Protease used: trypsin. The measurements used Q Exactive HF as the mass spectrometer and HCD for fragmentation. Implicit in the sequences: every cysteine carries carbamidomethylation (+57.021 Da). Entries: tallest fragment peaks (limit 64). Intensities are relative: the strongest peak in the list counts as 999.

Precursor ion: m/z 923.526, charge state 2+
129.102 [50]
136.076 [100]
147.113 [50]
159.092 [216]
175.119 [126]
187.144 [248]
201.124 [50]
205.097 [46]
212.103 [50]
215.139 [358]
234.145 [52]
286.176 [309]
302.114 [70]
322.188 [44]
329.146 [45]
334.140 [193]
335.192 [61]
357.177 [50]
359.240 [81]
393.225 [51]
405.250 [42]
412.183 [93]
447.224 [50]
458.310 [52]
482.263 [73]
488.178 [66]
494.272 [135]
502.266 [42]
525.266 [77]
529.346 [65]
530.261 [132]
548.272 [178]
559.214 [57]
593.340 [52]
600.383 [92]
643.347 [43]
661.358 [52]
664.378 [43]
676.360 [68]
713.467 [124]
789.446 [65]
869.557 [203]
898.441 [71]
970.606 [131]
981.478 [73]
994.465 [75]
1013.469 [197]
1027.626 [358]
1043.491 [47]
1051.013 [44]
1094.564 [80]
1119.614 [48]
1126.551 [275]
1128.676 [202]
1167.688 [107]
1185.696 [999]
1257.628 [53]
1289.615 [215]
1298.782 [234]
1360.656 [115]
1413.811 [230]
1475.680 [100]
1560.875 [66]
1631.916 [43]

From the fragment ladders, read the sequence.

The precursor ion at m/z 923.526 carries charge 2+, so its neutral mass is 1845.037 Da.

y ions, from the C-terminus, starting at water plus a proton (19.018):
y1 175.119: +156.101 = R
y3 359.240: +184.121 = possibly A + L/I
y4 458.310: +99.070 = V
y5 529.346: +71.036 = A
y6 600.383: +71.037 = A
y7 713.467: +113.084 = L/I
y? 869.557: +156.090 = possibly R, or G + V
y? 970.606: +101.049 = T
y? 1027.626: +57.020 = G
y? 1128.676: +101.050 = T
y? 1185.696: +57.020 = G
y? 1298.782: +113.086 = L/I
y? 1413.811: +115.029 = D
y? 1560.875: +147.064 = F
y? 1631.916: +71.041 = A
MH+ minus the last y ion: 214.13 = possibly L/I + T

b ladder, read from the N-terminal end, beginning with a proton (1.007):
b2 215.139: +214.132 = possibly L/I + T
b3 286.176: +71.037 = A
b5 548.272: +262.096 = possibly D + F, or M + M
b6 661.358: +113.086 = L/I

What the steps support is [214.132 Da]AFDLGTGT[156.090 Da]LAAV[184.121 Da]R; they leave the rest open. L is written for L/I.

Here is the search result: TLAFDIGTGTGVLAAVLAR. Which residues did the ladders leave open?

TL accounts for the 214.132 gap (calc. 214.132).
GV accounts for the 156.090 gap (calc. 156.090).
LA accounts for the 184.121 gap (calc. 184.121).
Whole peptide: calculated 1845.036 Da, measured 1845.037.

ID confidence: 99%
Interpreted peaks: 175.119 [y1]; 359.240 [y3]; 458.310 [y4]; 529.346 [y5]; 600.383 [y6]; 713.467 [y7]; 869.557 [y9]; 970.606 [y10]; 1027.626 [y11]; 1128.676 [y12]; 1185.696 [y13]; 1298.782 [y14]; 1413.811 [y15]; 1560.875 [y16]; 1631.916 [y17]; 215.139 [b2]; 286.176 [b3]; 548.272 [b5]; 661.358 [b6]; 1167.688 [y13-H2O]; 530.261 [b5-H2O]; 643.347 [b6-H2O]; 187.144 [a2]; 334.140 [internal-AFD]; 447.224 [internal-LAFD]
Apparently also in the isolation window: NPAELPWGELGVDVVM(ox)ECTGLFTSK, 3+, precursor 922.44. Ions: 147.113 [y1]; 212.103 [b2]; 234.145 [y2]; 335.192 [y3]; 412.183 [b4]; 482.263 [y4]; 525.266 [b5]; 994.465 [b9]